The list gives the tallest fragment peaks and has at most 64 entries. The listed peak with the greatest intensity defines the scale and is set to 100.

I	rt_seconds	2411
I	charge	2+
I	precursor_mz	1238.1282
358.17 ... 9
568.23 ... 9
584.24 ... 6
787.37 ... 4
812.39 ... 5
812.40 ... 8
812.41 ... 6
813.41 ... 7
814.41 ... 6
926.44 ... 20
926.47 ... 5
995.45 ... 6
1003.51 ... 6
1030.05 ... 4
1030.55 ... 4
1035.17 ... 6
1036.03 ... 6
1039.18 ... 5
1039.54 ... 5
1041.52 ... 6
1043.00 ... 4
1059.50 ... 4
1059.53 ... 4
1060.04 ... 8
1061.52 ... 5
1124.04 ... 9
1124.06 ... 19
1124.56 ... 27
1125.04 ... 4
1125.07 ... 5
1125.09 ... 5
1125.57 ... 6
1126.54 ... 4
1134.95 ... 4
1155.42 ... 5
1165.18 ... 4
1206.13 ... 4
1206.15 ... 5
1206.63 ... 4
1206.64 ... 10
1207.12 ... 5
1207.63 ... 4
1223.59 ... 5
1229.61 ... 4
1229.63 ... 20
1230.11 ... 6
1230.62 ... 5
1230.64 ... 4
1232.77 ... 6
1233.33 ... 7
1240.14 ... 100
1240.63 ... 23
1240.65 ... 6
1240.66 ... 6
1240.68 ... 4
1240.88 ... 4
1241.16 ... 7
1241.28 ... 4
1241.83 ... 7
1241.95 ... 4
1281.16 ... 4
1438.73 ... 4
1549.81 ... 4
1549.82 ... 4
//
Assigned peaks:
| m/z | ion |
|---|---|
| 358.17 | y(3)+ |
| 812.40 | y(6)+ |
| 926.44 | y(7)+ |
| 995.45 | b(9)+ |
| 1030.05 | y(17)++ |
| 1039.54 | y(8)+ |
| 1124.06 | b(19)++ |
| 1549.81 | b(14)+ |
Top candidate: M[+15.9949]GPDRPIPDQVTIINPK[+114.0429]DEPL
Estimated confidence: high, 90%
Lower-ranked matches: -
Formula: C107H175N29O36S
Monoisotopic mass: 2474.2475 Da
Precursor mass error: -2.3 ppm
Share of listed intensity explained: 15%
Cleavages seen: 7 of 20
Neutral mass: 2474.242 Da

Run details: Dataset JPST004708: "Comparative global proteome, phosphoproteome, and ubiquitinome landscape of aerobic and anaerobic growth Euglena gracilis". The material is from Euglena gracilis. The sample: strain: NIES-48; material: cells; treatment: anaerobic (sealed, dark, no shaking, 2 days); medium: nitrogen-free modified Cramer-Myers medium pH 3.5; extract: K-epsilon-GG ubiquitin remnant peptide enrichment; method: timsTOF HT, 60 min gradient, DDA. Protease for the digest: trypsin. Fragment tolerance: 0.5 m/z.